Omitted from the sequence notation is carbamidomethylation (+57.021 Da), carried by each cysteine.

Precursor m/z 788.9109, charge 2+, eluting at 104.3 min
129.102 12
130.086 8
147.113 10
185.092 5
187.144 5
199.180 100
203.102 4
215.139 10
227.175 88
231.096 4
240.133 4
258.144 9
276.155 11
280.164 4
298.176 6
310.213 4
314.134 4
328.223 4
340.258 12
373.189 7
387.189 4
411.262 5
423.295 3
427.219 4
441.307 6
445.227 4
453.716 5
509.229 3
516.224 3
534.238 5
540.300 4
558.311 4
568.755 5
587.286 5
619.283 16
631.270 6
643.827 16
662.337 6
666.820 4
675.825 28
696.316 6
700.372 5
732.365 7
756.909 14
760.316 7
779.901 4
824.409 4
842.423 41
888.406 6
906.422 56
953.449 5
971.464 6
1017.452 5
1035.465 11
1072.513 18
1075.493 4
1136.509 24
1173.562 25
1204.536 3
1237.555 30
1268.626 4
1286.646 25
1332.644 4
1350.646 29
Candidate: IILTTEPM(+15.99)KEEEK (0.99)
Molecular formula: C68H117N15O25S
Monoisotopic mass: 1575.8066 Da
Precursor error: +0.4 ppm
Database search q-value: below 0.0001
Protein: Synaptic vesicle membrane protein VAT-1 homolog (vat1, Q8JFV8)
Organism: Danio rerio
Measured neutral mass: 1575.807 Da
Peak annotations:
y1	147.113
y2	276.155
y4	534.238
y5	662.337
y7	906.422
y7^2	453.716
y8	1035.465
y9	1136.509
y9^2	568.755
y10	1237.555
y10^2	619.283
y11	1350.646
y11^2	675.825
y12^2	732.365
b2	227.175
b3	340.258
b4	441.307
y1-18	129.102
y1-17	130.086
y2-18	258.144
y3-18	387.189
y4-18	516.224
y7-64	842.423
y7-18	888.406
y8-64	971.464
y8-18	1017.452
y8-18^2	509.229
y9-64	1072.513
y10-64	1173.562
y10-64^2	587.286
y11-64	1286.646
y11-18	1332.644
y11-64^2	643.827
y11-18^2	666.820
y12-64^2	700.372
b4-18	423.295
a2	199.180
precursor-64^2	756.909
precursor-18^2	779.901
int. TT-18	185.092
int. LT-28	187.144
int. TT	203.102
int. LT	215.139
int. TE	231.096
int. ILT-18	310.213
int. ILT	328.223
int. PM(+15.99)K	373.189
int. LTTE	445.227
int. PM(+15.99)KEE	631.270
int. PM(+15.99)KEEE	760.316

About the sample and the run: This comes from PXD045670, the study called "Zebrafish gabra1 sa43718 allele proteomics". Source species: Danio rerio. TCA precipitation, PreOmics iST tryptic digestion, C18 nanoLC (180 min gradient), Q Exactive Plus DDA top10 positive mode, label-free spectral counts. Recorded for this sample: material: whole brain homogenate. The protease here was trypsin.